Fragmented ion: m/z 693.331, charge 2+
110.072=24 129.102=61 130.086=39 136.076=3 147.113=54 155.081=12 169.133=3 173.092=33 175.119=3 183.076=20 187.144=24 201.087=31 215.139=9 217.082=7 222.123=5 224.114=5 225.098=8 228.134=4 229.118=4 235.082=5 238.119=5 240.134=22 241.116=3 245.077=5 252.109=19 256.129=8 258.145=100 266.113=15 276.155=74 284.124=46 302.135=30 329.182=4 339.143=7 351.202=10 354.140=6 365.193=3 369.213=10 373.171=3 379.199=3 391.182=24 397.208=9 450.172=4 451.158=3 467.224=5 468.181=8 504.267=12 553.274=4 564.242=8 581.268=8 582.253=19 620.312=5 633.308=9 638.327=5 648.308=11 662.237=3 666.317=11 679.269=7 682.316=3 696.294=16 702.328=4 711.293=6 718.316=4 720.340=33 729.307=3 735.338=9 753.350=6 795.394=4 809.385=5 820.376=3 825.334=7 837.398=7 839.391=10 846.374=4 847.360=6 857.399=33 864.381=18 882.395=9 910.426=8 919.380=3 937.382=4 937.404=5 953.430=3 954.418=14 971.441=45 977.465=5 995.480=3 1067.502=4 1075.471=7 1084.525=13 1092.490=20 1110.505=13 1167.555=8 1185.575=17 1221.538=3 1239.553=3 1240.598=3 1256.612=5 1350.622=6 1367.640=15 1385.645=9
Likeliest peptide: EATINHSEIDEK
Confidence: 0.99
Molecular formula: C57H92N16O24
Monoisotopic mass: 1384.6470 Da
Bond coverage: 11 of 11
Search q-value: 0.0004
Observed mass: 1384.647 Da
Peak identities: 147.113 = y1 | 276.155 = y2 | 391.182 = y3 | 504.267 = y4 | 633.308 = y5 | 720.340 = y6 | 857.399 = y7 | 971.441 = y8 | 1084.525 = y9 | 1185.575 = y10 | 1256.612 = y11 | 201.087 = b2 | 302.135 = b3 | 666.317 = b6 | 753.350 = b7 | 882.395 = b8 | 995.480 = b9 | 1110.505 = b10 | 1239.553 = b11 | 129.102 = y1-18 | 130.086 = y1-17 | 258.145 = y2-18 | 373.171 = y3-18 | 702.328 = y6-18 | 839.391 = y7-18 | 953.430 = y8-18 | 954.418 = y8-17 | 1067.502 = y9-17 | 1167.555 = y10-18 | 183.076 = b2-18 | 284.124 = b3-18 | 397.208 = b4-18 | 648.308 = b6-18 | 735.338 = b7-18 | 864.381 = b8-18 | 977.465 = b9-18 | 1092.490 = b10-18 | 1221.538 = b11-18 | 173.092 = a2 | 638.327 = a6 | 1385.645 = precursor | 187.144 = int(TI-28) | 215.139 = int(TI) | 217.082 = int(SE) | 224.114 = int(NH-28) | 225.098 = int(HS) | 228.134 = int(IN) | 229.118 = int(ID) | 245.077 = int(DE) | 252.109 = int(NH) | 329.182 = int(TIN) | 339.143 = int(NHS) | 354.140 = int(HSE) | 365.193 = int(INH) | 467.224 = int(HSEI) | 468.181 = int(NHSE) | 110.072 = imm(H)

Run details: Species listed for the study: Spodoptera frugiperda and Trichoplusia ni. Experimental condition: strain: Sf21; material: cells; extract: tryptic peptides, high pH reversed-phase prefractionated; method: MaxQuant Andromeda peak list, HCD FTMS. Enzyme: trypsin. The peak lists were processed by MaxQuant, which moves fragments of known charge to their 1+ m/z.